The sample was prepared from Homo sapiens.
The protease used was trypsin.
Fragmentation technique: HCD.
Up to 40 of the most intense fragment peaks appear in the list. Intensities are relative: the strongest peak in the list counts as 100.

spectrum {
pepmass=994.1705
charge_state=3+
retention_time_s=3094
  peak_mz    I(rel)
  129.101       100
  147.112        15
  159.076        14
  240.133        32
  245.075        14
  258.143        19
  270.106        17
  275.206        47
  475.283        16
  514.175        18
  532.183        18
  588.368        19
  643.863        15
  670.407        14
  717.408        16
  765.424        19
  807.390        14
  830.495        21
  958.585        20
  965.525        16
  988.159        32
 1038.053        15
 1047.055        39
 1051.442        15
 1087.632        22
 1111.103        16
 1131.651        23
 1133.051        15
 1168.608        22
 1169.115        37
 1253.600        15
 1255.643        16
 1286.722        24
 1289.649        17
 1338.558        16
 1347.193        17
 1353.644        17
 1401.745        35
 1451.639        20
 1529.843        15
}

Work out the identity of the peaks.
147.112 y1; 275.206 y2; 475.283 y4; 588.368 y5; 717.408 y6; 830.495 y7; 958.585 y8; 1087.632 y9; 1286.722 y11; 643.863 y11++; 1401.745 y12; 1529.843 y13; 765.424 y13++; 965.525 y17++; 1047.055 y18++; 1111.103 y19++; 1168.608 y20++; 1347.193 y23++; 159.076 b2; 532.183 b5; 1051.442 b9; 1338.558 b12; 1451.639 b13; 1253.600 b22++; 1353.644 b24++; 129.101 y1-H2O; 1038.053 y18-H2O++; 270.106 b3-H2O; 514.175 b5-H2O; 988.159 parent-H2O+++; 240.133 EK-H2O internal; 245.075 ED internal; 258.143 EK internal; 1169.115 y20++ iso1

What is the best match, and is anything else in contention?
GTEDELDKYSEALKDAQEKLELAEKK - 99%